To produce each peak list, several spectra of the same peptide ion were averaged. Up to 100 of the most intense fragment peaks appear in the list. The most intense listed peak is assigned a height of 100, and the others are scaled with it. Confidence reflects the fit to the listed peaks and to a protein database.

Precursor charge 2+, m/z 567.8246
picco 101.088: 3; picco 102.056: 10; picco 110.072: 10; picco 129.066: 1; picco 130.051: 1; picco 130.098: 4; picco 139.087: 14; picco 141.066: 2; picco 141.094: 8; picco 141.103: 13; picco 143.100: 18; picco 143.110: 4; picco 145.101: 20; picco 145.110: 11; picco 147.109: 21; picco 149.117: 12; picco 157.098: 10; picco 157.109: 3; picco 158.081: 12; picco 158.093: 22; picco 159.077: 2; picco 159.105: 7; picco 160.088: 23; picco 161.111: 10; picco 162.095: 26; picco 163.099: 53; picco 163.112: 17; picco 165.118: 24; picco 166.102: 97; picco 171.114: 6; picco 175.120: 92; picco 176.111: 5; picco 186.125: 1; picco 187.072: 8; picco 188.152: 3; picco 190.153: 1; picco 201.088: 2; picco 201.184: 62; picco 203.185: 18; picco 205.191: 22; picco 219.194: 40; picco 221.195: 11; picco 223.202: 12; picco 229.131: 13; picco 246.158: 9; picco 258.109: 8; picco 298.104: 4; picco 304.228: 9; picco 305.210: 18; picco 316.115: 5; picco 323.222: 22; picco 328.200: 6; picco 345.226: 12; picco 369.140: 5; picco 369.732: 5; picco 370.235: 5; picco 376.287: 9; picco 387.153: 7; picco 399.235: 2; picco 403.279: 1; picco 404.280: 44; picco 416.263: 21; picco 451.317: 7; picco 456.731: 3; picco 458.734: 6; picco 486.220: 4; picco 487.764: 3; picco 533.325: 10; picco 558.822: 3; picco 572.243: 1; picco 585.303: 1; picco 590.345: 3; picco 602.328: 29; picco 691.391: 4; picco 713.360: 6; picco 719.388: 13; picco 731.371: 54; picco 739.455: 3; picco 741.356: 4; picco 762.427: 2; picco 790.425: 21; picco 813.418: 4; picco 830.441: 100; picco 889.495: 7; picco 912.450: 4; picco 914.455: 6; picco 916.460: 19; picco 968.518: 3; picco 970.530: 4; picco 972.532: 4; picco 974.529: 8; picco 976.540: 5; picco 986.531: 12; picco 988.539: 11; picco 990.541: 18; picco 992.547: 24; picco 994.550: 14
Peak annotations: [(175.120, "y1"), (246.158, "y2"), (345.226, "y3"), (416.263, "y4"), (602.328, "y6"), (731.371, "y7"), (404.280, "b1"), (533.325, "b2"), (590.345, "b3"), (719.388, "b4"), (790.425, "b5"), (889.495, "b6"), (157.109, "y1-18"), (158.093, "y1-17"), (229.131, "y2-17"), (328.200, "y3-17"), (399.235, "y4-17"), (585.303, "y6-17"), (713.360, "y7-18"), (376.287, "a1"), (691.391, "a4"), (762.427, "a5"), (558.822, "p-18^2+"), (258.109, "int(GEA)"), (298.104, "int(EGE-18)"), (316.115, "int(EGE)"), (387.153, "int(EGEA)"), (102.056, "immonium E"), (305.210, "cleaved tag")]
Best match: [+304.2054]-VEGEAVAR [confident]
Molecular formula: C41[13C]7H83N14[15N]O16
Calculated mass: 1133.6347 Da
Species: Escherichia coli
Order not fixed by the main ion series: none

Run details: The sample was taken from Escherichia coli. Precursor fragmentation: HCD.